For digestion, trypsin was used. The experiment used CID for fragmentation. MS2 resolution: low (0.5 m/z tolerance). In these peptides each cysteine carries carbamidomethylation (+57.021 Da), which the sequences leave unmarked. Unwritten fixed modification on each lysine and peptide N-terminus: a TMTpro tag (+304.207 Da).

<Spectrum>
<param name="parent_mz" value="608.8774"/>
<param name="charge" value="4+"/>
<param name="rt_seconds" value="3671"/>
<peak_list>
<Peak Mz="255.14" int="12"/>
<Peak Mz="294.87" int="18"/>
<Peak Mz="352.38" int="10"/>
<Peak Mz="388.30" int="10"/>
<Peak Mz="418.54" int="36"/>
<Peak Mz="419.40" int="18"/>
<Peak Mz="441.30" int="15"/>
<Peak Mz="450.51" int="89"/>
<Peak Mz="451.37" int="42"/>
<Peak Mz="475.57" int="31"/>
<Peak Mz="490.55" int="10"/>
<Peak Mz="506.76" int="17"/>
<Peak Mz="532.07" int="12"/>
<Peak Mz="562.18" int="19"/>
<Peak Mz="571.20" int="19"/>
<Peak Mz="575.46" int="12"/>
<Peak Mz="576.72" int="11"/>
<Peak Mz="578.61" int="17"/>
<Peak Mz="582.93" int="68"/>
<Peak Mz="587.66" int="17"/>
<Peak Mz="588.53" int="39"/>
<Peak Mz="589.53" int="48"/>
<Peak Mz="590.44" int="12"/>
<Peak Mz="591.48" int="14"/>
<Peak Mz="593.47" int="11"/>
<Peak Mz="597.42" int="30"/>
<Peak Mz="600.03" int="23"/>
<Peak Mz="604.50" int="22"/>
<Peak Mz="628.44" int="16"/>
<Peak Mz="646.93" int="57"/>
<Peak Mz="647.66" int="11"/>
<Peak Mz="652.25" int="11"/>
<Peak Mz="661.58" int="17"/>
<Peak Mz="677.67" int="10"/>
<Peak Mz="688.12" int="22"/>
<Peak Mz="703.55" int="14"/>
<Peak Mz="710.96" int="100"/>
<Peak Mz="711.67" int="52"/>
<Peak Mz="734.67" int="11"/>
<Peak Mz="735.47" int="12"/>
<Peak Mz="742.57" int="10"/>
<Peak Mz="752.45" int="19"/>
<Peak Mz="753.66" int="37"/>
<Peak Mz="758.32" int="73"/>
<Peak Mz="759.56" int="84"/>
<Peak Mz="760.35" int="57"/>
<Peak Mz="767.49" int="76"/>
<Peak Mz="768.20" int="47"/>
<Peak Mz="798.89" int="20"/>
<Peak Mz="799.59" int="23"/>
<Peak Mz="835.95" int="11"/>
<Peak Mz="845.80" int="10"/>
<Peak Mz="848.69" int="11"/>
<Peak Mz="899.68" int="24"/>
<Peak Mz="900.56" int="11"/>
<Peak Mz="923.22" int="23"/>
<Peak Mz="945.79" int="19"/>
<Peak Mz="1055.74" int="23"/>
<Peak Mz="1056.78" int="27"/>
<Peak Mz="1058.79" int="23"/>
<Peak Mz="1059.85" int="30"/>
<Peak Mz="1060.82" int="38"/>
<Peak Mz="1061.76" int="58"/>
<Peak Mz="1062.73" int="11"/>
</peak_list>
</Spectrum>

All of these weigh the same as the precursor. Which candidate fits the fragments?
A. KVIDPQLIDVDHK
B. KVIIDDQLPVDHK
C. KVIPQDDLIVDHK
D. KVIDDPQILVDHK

Answer: B, KVIIDDQLPVDHK.

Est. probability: 0.99
Annotated peaks:
y2^2+ 294.87
y3^2+ 352.38
y5^2+ 450.51
b3^2+ 475.57
b4^2+ 532.07
y7^2+ 571.20
y2 588.53
b5^2+ 589.53
prec-H2O^4+ 604.50
y8^2+ 628.44
b6^2+ 646.93
y3 703.55
b7^2+ 710.96
y10^2+ 742.57
b8^2+ 767.49
y12^2+ 848.69
y5 899.68
y5 isotope 900.56
b11^2+ 923.22